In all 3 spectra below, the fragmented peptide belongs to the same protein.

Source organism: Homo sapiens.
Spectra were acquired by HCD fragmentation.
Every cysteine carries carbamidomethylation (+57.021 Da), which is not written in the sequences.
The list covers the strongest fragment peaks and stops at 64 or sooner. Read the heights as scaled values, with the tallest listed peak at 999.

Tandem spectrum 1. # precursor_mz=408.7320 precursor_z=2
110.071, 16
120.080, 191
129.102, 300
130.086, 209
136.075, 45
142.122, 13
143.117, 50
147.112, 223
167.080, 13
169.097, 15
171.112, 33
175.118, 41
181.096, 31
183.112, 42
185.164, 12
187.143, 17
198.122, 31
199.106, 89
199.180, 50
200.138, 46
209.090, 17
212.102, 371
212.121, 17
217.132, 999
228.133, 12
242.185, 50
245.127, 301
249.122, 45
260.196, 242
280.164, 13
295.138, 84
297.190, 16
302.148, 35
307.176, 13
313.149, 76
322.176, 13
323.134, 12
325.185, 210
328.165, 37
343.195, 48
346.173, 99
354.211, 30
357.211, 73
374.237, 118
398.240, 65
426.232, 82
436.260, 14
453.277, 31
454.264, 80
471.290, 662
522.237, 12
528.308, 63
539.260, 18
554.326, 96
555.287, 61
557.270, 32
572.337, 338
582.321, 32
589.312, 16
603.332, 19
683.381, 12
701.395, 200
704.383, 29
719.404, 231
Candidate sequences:
1. PFTPNLK (0.99)
Labelled peaks: a2 = 217.13; y4 = 471.29; int PN = 212.10; y5 = 572.34; b2 = 245.13; y1-H2O = 129.10; y2 = 260.20; y6 = 719.40; y1 = 147.11; int PNL = 325.19; y1-NH3 = 130.09; y6-H2O = 701.40; F immonium = 120.08; y3 = 374.24; b3 = 346.17; y5-H2O = 554.33; int TP = 199.11; int TPN-H2O = 295.14; int TPNL = 426.23; y4-NH3 = 454.26; int TPN = 313.15; y3-NH3 = 357.21; y2-H2O = 242.19; int NL-CO = 200.14; int FT = 249.12; b3-H2O = 328.17; int TP-CO = 171.11; b5 = 557.27; int TP-H2O = 181.10; y4-H2O = 453.28; b5-H2O = 539.26; int NL = 228.13

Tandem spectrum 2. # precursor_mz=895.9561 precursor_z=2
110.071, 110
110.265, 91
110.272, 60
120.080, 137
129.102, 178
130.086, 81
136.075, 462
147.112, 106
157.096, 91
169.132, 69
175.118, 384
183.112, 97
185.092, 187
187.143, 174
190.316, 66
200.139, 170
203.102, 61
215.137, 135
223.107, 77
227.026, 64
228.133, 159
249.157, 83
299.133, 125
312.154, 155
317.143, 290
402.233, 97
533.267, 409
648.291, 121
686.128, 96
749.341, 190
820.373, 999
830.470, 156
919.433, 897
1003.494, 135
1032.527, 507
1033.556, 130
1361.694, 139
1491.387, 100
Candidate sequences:
1. TTNIDTLLVATDQTER (0.99)
Labelled peaks: y7 = 820.37; y8 = 919.43; y9 = 1032.53; y4 = 533.27; y1 = 175.12; b3 = 317.14; y6 = 749.34; b2-H2O = 185.09; int TL-CO = 187.14; int NI-CO = 200.14; int NI = 228.13; y12 = 1361.69; int TL = 215.14; b3-H2O = 299.13; y5 = 648.29; b2 = 203.10

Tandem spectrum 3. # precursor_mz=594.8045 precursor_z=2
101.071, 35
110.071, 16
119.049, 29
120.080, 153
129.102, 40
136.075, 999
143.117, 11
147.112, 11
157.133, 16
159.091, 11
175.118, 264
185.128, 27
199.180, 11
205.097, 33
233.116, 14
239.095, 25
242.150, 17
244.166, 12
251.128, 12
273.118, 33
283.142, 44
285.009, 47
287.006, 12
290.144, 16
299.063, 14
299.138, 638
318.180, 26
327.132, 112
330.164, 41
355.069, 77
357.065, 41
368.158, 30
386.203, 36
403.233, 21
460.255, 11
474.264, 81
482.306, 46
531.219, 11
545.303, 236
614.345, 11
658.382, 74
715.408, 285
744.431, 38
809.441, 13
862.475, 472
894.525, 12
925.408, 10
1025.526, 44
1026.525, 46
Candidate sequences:
1. YYFGIAALDR (0.99)
Labelled peaks: Y immonium = 136.08; a2 = 299.14; y8 = 862.48; y7 = 715.41; y1 = 175.12; y5 = 545.30; F immonium = 120.08; b2 = 327.13; y4 = 474.26; y6 = 658.38; y9 iso1 = 1026.53; y9 = 1025.53; y3-NH3 = 386.20; y2-NH3 = 273.12; int FG = 205.10; int YFG = 368.16; int IA = 185.13; int FGI = 318.18; y3 = 403.23; int GIA = 242.15; y2 = 290.14; int IA-CO = 157.13; b4 = 531.22

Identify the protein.
CCR4-NOT transcription complex subunit 1 (CNOT1, A5YKK6).